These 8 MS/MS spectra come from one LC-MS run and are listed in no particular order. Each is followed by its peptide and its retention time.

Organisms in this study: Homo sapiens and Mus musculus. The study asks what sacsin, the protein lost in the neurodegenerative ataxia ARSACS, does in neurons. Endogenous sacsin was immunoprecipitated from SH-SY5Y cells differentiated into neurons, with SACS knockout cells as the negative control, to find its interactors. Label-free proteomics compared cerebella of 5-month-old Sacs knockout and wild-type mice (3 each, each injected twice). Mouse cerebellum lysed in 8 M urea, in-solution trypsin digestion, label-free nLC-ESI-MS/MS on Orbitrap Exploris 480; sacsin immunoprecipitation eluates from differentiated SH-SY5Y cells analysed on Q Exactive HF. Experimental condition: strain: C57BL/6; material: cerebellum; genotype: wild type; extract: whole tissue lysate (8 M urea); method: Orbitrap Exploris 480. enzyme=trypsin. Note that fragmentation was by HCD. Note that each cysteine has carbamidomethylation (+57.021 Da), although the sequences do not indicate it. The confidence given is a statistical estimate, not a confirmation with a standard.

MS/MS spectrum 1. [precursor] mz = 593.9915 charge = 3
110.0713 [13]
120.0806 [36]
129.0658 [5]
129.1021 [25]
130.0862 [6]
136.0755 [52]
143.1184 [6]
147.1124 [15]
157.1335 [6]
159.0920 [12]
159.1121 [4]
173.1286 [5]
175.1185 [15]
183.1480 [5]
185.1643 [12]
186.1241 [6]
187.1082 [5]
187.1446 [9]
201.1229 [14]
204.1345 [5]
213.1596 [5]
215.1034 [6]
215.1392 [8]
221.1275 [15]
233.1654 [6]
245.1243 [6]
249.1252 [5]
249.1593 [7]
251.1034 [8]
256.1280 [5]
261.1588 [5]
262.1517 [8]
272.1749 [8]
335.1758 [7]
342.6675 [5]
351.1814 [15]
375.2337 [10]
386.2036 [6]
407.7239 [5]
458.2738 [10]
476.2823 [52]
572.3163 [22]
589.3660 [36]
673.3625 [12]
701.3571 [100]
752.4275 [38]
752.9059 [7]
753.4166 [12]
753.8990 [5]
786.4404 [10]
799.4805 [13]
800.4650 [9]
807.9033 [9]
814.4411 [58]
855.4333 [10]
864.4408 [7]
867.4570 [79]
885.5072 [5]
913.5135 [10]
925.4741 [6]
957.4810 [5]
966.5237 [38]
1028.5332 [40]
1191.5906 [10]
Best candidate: RSTLNELVDYITISR
Conf.: 99%
Labelled peaks:
- 136.08: imm(Y)
- 173.13: internal IS-CO
- 175.12: y1
- 185.16: internal LV-CO
- 187.11: internal VD-CO
- 187.14: internal TL-CO
- 201.12: internal IS
- 213.16: internal LV
- 215.10: internal VD
- 215.14: internal TL
- 221.13: b4-NH3(2+)
- 245.12: y2-NH3
- 262.15: y2
- 342.67: b6-NH3(2+)
- 351.18: b6(2+)
- 375.23: y3
- 407.72: b7(2+)
- 458.27: b4
- 476.28: y4
- 572.32: b5
- 589.37: y5
- 673.36: a6
- 701.36: b6
- 752.43: y6
- 786.44: a7
- 814.44: b7
- 867.46: y7
- 913.51: b8
- 966.52: y8
- 1028.53: b9
- 1191.59: b10
Elution time: 69.3 minutes

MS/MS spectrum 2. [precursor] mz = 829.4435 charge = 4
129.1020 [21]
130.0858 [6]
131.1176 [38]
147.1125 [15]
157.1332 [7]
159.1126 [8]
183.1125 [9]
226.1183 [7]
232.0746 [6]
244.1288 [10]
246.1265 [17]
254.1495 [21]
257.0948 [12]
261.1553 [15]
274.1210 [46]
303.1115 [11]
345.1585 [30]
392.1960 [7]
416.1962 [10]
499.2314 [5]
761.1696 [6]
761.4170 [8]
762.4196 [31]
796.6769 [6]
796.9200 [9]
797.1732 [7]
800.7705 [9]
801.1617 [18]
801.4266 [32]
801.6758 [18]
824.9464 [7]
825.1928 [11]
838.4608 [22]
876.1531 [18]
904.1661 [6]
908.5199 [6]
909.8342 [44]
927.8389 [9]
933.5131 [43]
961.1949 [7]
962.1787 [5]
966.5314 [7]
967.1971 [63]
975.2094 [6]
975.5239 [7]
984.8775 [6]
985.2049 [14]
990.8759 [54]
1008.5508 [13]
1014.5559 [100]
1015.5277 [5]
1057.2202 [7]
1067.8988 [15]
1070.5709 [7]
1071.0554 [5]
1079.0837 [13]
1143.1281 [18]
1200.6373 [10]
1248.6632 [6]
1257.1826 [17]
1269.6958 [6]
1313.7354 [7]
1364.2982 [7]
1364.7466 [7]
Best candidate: LCAATATILDKPEDRVSVTIRPGMTLLMNK
Conf.: 98%
Labelled peaks:
- 129.10: y1-H2O
- 130.09: y1-NH3
- 147.11: y1
- 232.07: internal CA
- 244.13: y2-NH3
- 246.13: a2
- 261.16: y2
- 274.12: b2
- 303.11: internal CAA
- 345.16: b3
- 392.20: y3
- 416.20: b4
- 499.23: b5-H2O
- 761.17: y28(4+)
- 761.42: y28(4+) isotope
- 762.42: y20(3+)
- 800.77: y21(3+)
- 824.95: precursor-H2O(4+)
- 825.19: precursor-NH3(4+)
- 838.46: y22(3+)
- 876.15: y23(3+)
- 908.52: y16(2+)
- 909.83: y24(3+)
- 933.51: y25(3+)
- 967.20: y26(3+)
- 990.88: y27(3+)
- 1014.56: y28(3+)
- 1067.90: y29(3+)
- 1070.57: y19-NH3(2+)
- 1079.08: y19(2+)
- 1143.13: y20(2+)
- 1200.64: y21(2+)
- 1248.66: y22-NH3(2+)
- 1257.18: y22(2+)
- 1313.74: y23(2+)
Elution time: 61.1 minutes

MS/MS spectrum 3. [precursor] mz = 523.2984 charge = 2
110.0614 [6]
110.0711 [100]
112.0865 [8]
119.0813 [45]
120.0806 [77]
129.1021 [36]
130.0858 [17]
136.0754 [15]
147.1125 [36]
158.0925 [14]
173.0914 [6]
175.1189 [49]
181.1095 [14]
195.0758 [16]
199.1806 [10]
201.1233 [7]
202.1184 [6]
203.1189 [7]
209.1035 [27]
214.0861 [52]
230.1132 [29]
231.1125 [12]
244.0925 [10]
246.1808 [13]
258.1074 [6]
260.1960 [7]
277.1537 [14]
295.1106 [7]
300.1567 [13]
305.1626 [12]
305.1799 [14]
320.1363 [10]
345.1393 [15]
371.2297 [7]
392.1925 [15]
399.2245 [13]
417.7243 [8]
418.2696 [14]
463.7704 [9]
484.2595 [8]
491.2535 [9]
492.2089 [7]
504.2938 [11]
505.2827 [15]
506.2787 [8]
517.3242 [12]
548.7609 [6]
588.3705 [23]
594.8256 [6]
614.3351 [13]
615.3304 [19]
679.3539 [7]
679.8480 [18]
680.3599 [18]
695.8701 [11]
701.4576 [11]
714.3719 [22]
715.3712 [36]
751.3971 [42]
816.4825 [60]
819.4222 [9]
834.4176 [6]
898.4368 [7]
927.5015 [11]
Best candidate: TQDIAVISAK
Conf.: 99%
Labelled peaks:
- 129.10: y1-H2O
- 130.09: y1-NH3
- 147.11: y1
- 201.12: y2-NH3
- 202.12: a2
- 230.11: b2
- 300.16: internal DIA
- 305.18: y3
- 345.14: b3
- 371.23: internal AVIS
- 399.22: internal DIAV
- 418.27: y4
- 463.77: y9-H2O(2+)
- 588.37: y6
- 701.46: y7
- 816.48: y8
Elution time: 29.2 minutes

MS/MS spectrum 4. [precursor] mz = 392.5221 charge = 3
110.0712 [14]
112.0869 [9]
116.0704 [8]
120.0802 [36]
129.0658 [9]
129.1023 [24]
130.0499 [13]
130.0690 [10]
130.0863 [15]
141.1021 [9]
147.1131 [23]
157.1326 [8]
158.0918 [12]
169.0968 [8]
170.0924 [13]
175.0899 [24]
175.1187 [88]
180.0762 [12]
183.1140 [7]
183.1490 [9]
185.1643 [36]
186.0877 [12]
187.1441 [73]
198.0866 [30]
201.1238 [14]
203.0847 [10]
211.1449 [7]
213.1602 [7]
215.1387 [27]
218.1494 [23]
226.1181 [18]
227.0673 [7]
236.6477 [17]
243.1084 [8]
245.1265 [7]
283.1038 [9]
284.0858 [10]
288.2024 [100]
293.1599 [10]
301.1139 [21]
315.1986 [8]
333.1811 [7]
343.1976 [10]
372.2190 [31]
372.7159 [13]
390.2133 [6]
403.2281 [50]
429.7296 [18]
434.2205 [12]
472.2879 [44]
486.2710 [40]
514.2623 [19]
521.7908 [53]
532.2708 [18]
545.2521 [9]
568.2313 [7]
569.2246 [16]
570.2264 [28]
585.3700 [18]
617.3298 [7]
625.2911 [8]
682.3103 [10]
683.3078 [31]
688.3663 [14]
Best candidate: TIQGDEEDLR
Conf.: 99%
Labelled peaks:
- 112.09: imm(R-NH3)
- 158.09: y1-NH3
- 175.12: y1
- 187.14: a2
- 215.14: b2
- 288.20: y2
- 301.11: internal QGD
- 315.20: a3
- 343.20: b3
- 403.23: y3
- 514.26: y4-H2O
- 532.27: y4
Elution time: 24.2 minutes

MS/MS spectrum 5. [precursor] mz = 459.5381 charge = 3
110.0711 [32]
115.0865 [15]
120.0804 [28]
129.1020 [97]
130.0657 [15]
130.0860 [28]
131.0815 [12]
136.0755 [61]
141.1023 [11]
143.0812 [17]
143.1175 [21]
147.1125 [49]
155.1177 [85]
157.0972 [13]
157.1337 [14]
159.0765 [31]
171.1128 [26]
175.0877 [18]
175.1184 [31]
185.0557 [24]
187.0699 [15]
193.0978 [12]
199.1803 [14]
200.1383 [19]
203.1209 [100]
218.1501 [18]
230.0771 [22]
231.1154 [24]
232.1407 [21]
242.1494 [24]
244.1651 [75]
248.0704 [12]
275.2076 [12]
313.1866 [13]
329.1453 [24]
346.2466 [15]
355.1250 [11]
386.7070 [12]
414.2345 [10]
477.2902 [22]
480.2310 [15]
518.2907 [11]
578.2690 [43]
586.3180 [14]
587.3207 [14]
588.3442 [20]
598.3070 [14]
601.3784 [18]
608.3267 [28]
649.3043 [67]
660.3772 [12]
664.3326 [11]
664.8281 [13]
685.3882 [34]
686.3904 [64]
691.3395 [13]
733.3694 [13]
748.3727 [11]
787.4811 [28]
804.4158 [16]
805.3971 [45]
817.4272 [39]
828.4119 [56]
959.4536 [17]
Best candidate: DNSTMGYMMAKK
Conf.: 99%
Labelled peaks:
- 129.10: y1-H2O
- 130.09: y1-NH3
- 136.08: imm(Y)
- 147.11: y1
- 230.08: b2
- 275.21: y2
- 346.25: y3
- 477.29: y4
- 480.23: y8(2+)
- 608.33: y5
- 828.41: y7
- 959.45: y8
Elution time: 28.8 minutes

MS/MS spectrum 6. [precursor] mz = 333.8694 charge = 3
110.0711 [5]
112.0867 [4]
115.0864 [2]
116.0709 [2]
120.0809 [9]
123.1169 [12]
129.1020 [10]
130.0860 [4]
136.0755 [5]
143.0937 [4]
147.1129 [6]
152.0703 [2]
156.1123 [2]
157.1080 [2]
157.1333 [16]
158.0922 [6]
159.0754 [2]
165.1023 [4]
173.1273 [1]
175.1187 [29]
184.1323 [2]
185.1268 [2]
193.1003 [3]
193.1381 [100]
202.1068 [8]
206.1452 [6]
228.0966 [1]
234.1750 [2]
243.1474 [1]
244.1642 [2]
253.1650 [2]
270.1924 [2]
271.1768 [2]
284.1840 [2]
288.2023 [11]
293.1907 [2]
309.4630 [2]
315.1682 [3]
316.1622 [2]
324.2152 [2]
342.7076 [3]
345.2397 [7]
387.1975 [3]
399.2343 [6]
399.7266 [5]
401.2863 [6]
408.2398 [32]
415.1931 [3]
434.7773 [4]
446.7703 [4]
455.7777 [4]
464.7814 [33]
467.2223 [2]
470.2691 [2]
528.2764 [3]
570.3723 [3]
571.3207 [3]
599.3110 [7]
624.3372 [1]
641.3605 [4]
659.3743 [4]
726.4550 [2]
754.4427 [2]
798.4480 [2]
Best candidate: AIREELLR
Conf.: 99%
Labelled peaks:
- 112.09: imm(R-NH3)
- 157.11: y1-H2O
- 157.13: a2
- 158.09: y1-NH3
- 175.12: y1
- 185.13: b2
- 270.19: y2-H2O
- 271.18: y2-NH3
- 288.20: y2
- 399.23: y6-H2O(2+)
- 399.73: y6-NH3(2+)
- 401.29: y3
- 408.24: y6(2+)
- 415.19: internal REE
- 455.78: y7-H2O(2+)
- 464.78: y7(2+)
- 470.27: b4
- 528.28: internal IREE
- 571.32: a5
- 599.31: b5
- 641.36: y5-H2O
- 659.37: y5
- 798.45: y6-NH3
Elution time: 26.5 minutes

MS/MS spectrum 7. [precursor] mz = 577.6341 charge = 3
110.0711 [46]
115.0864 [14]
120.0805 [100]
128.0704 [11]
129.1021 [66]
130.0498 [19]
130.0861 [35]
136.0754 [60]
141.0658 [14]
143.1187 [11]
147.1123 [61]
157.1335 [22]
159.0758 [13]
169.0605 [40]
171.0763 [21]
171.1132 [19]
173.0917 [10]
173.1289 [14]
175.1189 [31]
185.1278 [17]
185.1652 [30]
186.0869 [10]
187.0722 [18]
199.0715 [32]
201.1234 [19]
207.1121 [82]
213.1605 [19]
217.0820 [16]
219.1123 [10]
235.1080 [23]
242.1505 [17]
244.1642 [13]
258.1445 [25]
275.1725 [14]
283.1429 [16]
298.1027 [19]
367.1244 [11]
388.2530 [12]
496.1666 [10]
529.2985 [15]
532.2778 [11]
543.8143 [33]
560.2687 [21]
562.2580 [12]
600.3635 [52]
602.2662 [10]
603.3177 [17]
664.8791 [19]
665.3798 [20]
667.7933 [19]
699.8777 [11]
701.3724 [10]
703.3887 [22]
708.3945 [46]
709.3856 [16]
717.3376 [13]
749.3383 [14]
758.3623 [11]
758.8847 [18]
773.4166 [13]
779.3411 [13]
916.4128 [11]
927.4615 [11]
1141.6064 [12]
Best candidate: EGESELNRISEVLQK
Conf.: 99%
Labelled peaks:
- 129.10: y1-H2O
- 130.09: y1-NH3
- 147.11: y1
- 159.08: a2
- 169.06: b2-H2O
- 187.07: b2
- 244.16: y4(2+)
- 258.14: y2-NH3
- 275.17: y2
- 298.10: b3-H2O
- 388.25: y3
- 543.81: y9(2+)
- 600.36: y10(2+)
- 664.88: y11(2+)
- 665.38: y11(2+) isotope
- 699.88: y12-NH3(2+)
- 703.39: y6
- 708.39: y12(2+)
Elution time: 52.1 minutes

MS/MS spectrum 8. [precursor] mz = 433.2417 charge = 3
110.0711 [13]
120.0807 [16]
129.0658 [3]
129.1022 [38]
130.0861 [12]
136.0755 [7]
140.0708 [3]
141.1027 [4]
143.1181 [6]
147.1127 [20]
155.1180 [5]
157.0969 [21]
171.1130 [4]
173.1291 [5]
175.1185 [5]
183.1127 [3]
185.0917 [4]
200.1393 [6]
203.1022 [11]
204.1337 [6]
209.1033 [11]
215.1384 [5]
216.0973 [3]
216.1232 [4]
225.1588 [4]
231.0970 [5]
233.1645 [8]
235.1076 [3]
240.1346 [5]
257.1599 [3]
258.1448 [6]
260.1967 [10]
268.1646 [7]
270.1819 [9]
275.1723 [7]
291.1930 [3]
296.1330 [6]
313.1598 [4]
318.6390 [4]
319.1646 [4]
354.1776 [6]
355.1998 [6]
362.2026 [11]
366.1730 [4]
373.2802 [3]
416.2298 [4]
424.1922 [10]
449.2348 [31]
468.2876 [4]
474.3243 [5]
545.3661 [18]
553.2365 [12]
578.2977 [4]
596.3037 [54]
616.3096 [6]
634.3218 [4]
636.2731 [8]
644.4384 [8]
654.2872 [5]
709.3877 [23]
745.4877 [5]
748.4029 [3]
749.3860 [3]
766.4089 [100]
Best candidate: HASQETVATILK
Conf.: 99%
Labelled peaks:
- 110.07: imm(H)
- 129.10: y1-H2O
- 130.09: y1-NH3
- 147.11: y1
- 209.10: b2
- 260.20: y2
- 296.13: b3
- 318.64: b6-H2O(2+)
- 373.28: y3
- 424.19: b4
- 474.32: y4
- 545.37: y5
- 553.24: b5
- 636.27: b6-H2O
- 644.44: y6
- 654.29: b6
- 745.49: y7
Elution time: 29.6 minutes